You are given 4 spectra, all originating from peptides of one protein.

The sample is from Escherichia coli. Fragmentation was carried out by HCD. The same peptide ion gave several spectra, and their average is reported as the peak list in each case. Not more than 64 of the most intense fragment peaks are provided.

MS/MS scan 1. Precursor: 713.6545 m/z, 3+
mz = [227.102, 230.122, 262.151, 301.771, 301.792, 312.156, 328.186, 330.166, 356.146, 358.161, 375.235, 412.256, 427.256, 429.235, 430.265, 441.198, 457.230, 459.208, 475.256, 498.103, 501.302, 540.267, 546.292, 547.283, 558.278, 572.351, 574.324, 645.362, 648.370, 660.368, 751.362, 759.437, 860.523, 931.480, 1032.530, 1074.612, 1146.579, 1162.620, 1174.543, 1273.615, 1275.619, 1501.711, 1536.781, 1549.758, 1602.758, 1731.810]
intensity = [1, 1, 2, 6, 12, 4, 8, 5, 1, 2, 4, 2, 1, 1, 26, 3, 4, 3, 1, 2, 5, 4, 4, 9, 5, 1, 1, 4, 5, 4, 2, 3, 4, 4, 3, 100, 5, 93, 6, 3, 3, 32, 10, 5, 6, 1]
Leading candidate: VEVET(ph)PEENTGDVIGDLSR [confident]
Peaks accounted for:
262.151 y2
375.235 y3
547.283 y5
660.368 y6
759.437 y7
931.480 y9
1032.530 y10
1146.579 y11
1275.619 y12
1501.711 y14
751.362 y14 2+
328.186 b3
457.230 b4
540.267 b5-H3PO4
429.235 a4
356.146 internal PEE
358.161 internal EVE

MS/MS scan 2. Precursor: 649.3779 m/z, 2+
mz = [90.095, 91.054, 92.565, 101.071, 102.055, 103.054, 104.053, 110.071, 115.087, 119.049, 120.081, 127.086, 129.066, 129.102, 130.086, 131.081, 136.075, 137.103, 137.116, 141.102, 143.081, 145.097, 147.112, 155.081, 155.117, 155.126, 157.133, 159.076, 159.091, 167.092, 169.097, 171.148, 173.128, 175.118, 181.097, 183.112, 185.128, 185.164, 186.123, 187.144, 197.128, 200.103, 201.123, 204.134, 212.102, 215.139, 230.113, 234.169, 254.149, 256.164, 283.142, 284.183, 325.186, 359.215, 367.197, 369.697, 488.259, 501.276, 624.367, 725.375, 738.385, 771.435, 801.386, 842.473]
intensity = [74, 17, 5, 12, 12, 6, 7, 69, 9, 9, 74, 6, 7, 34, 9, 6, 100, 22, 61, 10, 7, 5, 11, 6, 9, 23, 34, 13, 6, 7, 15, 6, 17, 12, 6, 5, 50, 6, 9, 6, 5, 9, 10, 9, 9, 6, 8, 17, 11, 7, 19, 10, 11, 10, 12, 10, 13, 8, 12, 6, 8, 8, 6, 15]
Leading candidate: LAASIAFK(+8)EGFK(+8) [confident]
Peaks accounted for:
155.126 y1
359.215 y3
488.259 y4
624.367 y5
771.435 y6
842.473 y7
185.128 b2
256.164 b3
137.116 y1-H2O
284.183 y2-H2O
325.186 b4-H2O
157.133 a2
212.102 internal AAS-H2O
230.113 internal AAS
102.055 imm E
120.081 imm F

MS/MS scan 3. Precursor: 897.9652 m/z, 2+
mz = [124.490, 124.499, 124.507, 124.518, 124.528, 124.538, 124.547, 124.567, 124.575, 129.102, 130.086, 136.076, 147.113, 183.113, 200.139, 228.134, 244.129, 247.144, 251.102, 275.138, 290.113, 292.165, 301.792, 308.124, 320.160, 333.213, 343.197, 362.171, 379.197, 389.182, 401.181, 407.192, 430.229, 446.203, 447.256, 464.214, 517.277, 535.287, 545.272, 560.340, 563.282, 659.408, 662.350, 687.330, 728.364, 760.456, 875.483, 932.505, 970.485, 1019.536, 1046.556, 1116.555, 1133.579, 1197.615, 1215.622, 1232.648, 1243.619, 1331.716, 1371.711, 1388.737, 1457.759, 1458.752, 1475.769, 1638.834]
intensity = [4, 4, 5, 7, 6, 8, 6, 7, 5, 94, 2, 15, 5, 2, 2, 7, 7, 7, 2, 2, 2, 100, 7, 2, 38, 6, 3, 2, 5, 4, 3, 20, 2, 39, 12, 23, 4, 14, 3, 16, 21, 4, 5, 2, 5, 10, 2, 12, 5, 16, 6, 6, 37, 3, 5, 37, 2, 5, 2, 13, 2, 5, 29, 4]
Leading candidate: (cam)-VYSGVVNSGDTVLNSVK [confident]
Peaks accounted for:
147.113 y1
333.213 y3
447.256 y4
560.340 y5
659.408 y6
760.456 y7
875.483 y8
932.505 y9
1019.536 y10
1133.579 y11
1232.648 y12
1331.716 y13
1388.737 y14
1475.769 y15
1638.834 y16
320.160 b2
407.192 b3
464.214 b4
563.282 b5
662.350 b6
130.086 y1-NH3
430.229 y4-NH3
1116.555 y11-NH3
1215.622 y12-NH3
1371.711 y14-NH3
1457.759 y15-H2O
1458.752 y15-NH3
389.182 b3-H2O
446.203 b4-H2O
545.272 b5-H2O
129.102 a1
292.165 a2
379.197 a3
535.287 a5
200.139 internal LN-CO
228.134 internal LN
244.129 internal SGV
251.102 internal YS
290.113 internal YSG-H2O
308.124 internal YSG
343.197 internal SGVV
136.076 imm Y

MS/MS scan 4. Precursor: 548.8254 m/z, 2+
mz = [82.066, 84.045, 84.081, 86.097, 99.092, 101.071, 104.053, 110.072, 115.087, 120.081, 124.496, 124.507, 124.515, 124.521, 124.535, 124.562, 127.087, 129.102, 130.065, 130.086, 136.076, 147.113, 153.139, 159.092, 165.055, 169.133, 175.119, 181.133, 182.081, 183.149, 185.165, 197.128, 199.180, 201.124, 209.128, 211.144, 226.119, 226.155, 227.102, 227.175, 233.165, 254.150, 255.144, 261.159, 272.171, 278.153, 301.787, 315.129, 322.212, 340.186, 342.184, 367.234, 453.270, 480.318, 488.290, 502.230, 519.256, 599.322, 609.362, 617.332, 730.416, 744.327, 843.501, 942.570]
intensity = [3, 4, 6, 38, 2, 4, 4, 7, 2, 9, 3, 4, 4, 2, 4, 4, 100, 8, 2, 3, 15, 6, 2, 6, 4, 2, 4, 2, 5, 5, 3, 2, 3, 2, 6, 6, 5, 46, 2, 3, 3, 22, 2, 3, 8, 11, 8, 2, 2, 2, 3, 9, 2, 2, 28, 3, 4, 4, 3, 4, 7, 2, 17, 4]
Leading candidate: (cam)-PVLLEPIMK [confident]
Peaks accounted for:
147.113 y1
278.153 y2
488.290 y4
617.332 y5
730.416 y6
843.501 y7
942.570 y8
254.150 b2
367.234 b3
480.318 b4
609.362 b5
129.102 y1-H2O
130.086 y1-NH3
599.322 y5-H2O
127.087 a1
226.155 a2
183.149 internal PI-CO
199.180 internal LL-CO
211.144 internal PI
227.102 internal EP
227.175 internal LL
340.186 internal LEP
342.184 internal PIM
453.270 internal LLEP
84.045 imm E-H2O
84.081 imm K-NH3
86.097 imm L/I
104.053 imm M

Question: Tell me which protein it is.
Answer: Elongation factor G (fusA, P0A6M8).

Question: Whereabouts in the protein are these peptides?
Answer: VYSGVVNSGDTVLNSVK (338-354), LAASIAFKEGFK (595-606), PVLLEPIMK (610-618), VEVETPEENTGDVIGDLSR (619-637).

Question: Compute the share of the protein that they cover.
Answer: They cover 8% of the protein, 57 of its 704 residues.